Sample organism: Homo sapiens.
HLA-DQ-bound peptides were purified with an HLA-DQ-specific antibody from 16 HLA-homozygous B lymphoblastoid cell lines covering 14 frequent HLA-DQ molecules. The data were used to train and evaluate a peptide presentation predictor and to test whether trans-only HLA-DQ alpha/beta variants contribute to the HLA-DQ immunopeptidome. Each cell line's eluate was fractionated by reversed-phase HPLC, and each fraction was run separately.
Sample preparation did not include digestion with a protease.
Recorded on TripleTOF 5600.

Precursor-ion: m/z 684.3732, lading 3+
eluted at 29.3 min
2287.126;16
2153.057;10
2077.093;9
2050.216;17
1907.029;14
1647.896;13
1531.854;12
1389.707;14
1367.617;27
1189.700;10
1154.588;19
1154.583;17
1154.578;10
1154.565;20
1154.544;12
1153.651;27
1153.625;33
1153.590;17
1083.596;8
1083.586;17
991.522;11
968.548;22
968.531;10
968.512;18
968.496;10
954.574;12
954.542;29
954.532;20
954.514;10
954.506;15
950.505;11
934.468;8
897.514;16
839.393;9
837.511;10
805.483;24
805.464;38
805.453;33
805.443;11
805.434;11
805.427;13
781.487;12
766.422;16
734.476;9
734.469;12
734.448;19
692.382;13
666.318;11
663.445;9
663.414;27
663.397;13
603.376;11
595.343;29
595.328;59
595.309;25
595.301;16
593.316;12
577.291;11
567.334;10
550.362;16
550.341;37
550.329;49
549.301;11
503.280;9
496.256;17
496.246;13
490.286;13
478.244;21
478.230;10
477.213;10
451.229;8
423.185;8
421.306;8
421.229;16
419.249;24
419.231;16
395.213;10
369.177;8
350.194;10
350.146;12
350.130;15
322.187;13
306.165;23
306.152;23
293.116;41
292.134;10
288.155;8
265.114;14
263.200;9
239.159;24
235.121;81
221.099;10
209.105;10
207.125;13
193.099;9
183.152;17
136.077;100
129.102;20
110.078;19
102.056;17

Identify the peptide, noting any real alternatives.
{"GVTHTVPIYEGYALPHAIL": "99%"}

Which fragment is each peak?
550.329 = y5+; 663.414 = y6+ +L; 734.448 = y7+ +A; 897.514 = y8+ +Y; 954.542 = y9+ +G; 1083.586 = y10+ +E; 496.256 = b5+; 595.328 = b6+ +V; 692.382 = b7+ +P; 805.453 = b8+ +I; 968.512 = b9+ +Y; 1154.583 = b11+ +EG; 478.244 = b5-H2O+; 950.505 = b9-H2O+; 129.102 = a2+; 322.187 = HAI internal; 102.056 = E immonium; 136.077 = Y immonium

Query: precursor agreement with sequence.
Expected m/z 684.3702; deviation +4.4 ppm.